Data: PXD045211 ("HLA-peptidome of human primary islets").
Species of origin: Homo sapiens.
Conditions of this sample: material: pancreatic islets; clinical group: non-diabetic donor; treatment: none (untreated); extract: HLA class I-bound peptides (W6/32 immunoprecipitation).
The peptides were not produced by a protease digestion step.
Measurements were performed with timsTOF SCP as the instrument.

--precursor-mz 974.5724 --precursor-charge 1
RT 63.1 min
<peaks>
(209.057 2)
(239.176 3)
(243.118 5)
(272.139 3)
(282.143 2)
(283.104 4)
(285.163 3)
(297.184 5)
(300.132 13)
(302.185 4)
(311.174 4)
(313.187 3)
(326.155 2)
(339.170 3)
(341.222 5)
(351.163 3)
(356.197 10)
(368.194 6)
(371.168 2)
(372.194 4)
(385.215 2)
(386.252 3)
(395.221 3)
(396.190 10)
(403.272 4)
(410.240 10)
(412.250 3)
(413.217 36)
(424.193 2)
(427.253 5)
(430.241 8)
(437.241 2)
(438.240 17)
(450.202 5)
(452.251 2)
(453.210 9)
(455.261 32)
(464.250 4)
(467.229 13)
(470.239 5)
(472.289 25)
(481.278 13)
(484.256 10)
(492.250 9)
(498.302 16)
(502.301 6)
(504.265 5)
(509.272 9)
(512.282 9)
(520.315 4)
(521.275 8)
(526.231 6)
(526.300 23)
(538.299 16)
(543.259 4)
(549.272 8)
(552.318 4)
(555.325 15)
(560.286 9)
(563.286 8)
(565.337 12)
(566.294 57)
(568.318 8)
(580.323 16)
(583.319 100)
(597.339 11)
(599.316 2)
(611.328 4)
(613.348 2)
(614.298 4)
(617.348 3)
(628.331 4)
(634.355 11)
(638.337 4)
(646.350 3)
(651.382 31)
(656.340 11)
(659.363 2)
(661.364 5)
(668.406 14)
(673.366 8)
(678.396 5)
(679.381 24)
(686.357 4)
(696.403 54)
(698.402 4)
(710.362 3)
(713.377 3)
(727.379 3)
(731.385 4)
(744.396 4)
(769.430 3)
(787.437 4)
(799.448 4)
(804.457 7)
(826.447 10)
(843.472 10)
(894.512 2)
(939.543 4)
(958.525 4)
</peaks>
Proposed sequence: AVLGNQIFI - 0.99
Modified residues: none
Calculated monoisotopic mass: 973.5597 Da
Precursor mass error: +5.6 ppm
Explained intensity: 44%
Bonds covered: 6 of 8
Residues the ladder does not order: A1-V2, L3-G4
Peak annotations:
300.132	internal GNQ
341.222	b4
356.197	internal NQI
413.217	internal LGNQ
455.261	b5
502.301	y4-H2O
520.315	y4
555.325	a6
566.294	b6-NH3
583.319	b6
634.355	y5
668.406	a7
678.396	b7-H2O
679.381	b7-NH3
696.403	b7
787.437	y7-NH3
804.457	y7
826.447	b8-NH3
843.472	b8